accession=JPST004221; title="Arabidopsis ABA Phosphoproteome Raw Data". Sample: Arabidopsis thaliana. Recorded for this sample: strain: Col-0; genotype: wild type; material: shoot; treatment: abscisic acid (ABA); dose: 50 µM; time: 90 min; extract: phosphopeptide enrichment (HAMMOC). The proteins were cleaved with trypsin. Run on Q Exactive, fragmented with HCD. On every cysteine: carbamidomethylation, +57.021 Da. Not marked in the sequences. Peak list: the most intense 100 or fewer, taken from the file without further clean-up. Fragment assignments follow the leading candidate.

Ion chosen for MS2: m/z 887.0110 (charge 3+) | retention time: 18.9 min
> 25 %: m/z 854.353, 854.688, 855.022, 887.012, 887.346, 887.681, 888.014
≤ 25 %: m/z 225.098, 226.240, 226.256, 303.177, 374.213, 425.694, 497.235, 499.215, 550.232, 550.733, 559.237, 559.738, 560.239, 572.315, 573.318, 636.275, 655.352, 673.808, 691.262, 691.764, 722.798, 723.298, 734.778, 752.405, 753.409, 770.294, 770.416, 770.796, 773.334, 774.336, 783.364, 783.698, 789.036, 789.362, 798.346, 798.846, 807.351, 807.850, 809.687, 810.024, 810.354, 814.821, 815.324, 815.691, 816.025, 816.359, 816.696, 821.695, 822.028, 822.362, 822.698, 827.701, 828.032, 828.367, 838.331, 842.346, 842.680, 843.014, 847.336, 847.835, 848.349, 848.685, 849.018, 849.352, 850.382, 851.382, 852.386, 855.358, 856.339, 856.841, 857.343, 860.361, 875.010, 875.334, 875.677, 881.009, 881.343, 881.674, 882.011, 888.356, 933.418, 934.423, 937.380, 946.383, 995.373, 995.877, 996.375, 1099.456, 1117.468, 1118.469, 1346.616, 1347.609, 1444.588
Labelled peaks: y3 = 303.177, y4 = 374.213, y6 = 572.315, y8 = 850.382, y8++ = 425.694, y14 = 1444.588, y14++ = 722.798, b2 = 225.098, b4 = 499.215, b5 = 636.275, b6 = 773.334, b7 = 860.361, b15++ = 814.821, y7-H3PO4 = 655.352, y8-H3PO4 = 752.405, y9-H3PO4 = 933.418, y14-H3PO4 = 1346.616, y14-H3PO4++ = 673.808, b10-H3PO4 = 1117.468, b10-H3PO4++ = 559.237, b12-H2O++ = 691.262, b13-H2O++ = 734.778, b14-H2O++ = 770.294, b16-H3PO4++ = 856.339, b18-H3PO4++ = 995.373, precursor-H3PO4+++ = 854.353, precursor-H2O+++ = 881.009, precursor+++ = 887.012, b10-H3PO4++ iso1 = 559.738, b10-H3PO4++ iso2 = 560.239, y6 iso1 = 573.318, b12-H2O++ iso1 = 691.764, y14++ iso1 = 723.298, y8-H3PO4 iso1 = 753.409, b14-H2O++ iso1 = 770.796, b6 iso1 = 774.336, b15++ iso1 = 815.324, y8 iso1 = 851.382, y8 iso2 = 852.386, precursor-H3PO4+++ iso1 = 854.688, precursor-H3PO4+++ iso2 = 855.022, precursor-H3PO4+++ iso3 = 855.358, b16-H3PO4++ iso1 = 856.841, b16-H3PO4++ iso2 = 857.343, precursor-H2O+++ iso1 = 881.343, precursor-H2O+++ iso2 = 881.674, precursor-H2O+++ iso3 = 882.011, precursor+++ iso1 = 887.346, precursor+++ iso2 = 887.681, precursor+++ iso3 = 888.014, y9-H3PO4 iso1 = 934.423, b18-H3PO4++ iso1 = 995.877, b18-H3PO4++ iso2 = 996.375, b10-H3PO4 iso1 = 1118.469, y14-H3PO4 iso1 = 1347.609
Suggested sequence: HSHHHHSSST[+79.9663]PSSAAT[+79.9663]PT[+79.9663]PTAGAR
Assignment confidence: 65%
Also possible: HSHHHHSS[+79.9663]STPSSAAT[+79.9663]PT[+79.9663]PTAGAR, 20%; HSHHHHSSS[+79.9663]TPSSAAT[+79.9663]PT[+79.9663]PTAGAR, 10%
The doubt is over which residue is modified.